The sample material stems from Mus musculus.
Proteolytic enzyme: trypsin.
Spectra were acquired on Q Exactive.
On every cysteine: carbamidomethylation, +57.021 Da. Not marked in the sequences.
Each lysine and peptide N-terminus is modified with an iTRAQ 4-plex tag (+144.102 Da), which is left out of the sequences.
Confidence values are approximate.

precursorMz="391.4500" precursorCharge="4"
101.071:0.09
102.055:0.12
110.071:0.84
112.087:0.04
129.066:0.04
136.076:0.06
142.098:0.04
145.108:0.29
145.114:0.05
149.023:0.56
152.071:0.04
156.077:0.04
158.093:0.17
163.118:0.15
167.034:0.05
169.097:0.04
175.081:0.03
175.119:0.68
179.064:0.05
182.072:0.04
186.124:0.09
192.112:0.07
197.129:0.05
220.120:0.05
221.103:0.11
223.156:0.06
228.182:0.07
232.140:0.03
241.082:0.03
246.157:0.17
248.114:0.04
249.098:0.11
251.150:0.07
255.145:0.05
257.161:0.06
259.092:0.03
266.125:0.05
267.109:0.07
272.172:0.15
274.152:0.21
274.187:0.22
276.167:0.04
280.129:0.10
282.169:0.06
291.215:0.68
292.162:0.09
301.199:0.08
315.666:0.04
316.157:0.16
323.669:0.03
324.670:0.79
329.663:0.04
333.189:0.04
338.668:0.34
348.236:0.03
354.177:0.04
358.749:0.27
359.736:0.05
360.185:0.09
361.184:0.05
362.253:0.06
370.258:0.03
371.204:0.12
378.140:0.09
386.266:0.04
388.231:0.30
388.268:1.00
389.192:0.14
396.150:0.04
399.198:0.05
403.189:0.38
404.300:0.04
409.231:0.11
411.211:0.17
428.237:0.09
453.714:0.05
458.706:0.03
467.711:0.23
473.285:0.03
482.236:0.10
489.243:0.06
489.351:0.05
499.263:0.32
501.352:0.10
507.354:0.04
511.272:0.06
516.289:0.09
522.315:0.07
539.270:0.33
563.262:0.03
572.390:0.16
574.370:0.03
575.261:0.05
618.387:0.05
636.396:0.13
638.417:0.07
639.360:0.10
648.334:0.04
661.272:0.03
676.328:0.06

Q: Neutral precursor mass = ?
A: The expression (m/z − 1.00728) × 4 evaluates to 1561.771 Da.

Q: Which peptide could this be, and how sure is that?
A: EHQHEEIQNVR
Confidence: firm

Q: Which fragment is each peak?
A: 110.071 [immonium H], 175.119 [y1], 403.189 [b5++], 338.668 [b4++], 539.270 [b3], 499.263 [y4-NH3], 388.231 [y3], 145.108 [tag ion], 467.711 [b6++], 274.187 [y2], 274.152 [b1], 158.093 [y1-NH3], 411.211 [b2], 246.157 [a1], 371.204 [y3-NH3], 102.055 [immonium E], 516.289 [y4], 378.140 [int. HEE-H2O], 101.071 [immonium Q], 257.161 [y2-NH3], 676.328 [b4], 511.272 [a3], 396.150 [int. HEE], 112.087 [immonium R-NH3], 648.334 [a4], 329.663 [b4-H2O++], 458.706 [b6-H2O++]

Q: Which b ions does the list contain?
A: b1, b2, b3, b4, b5 and b6.

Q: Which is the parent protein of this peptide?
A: Atlastin-3 (Atl3, Q91YH5), residues 240 to 250.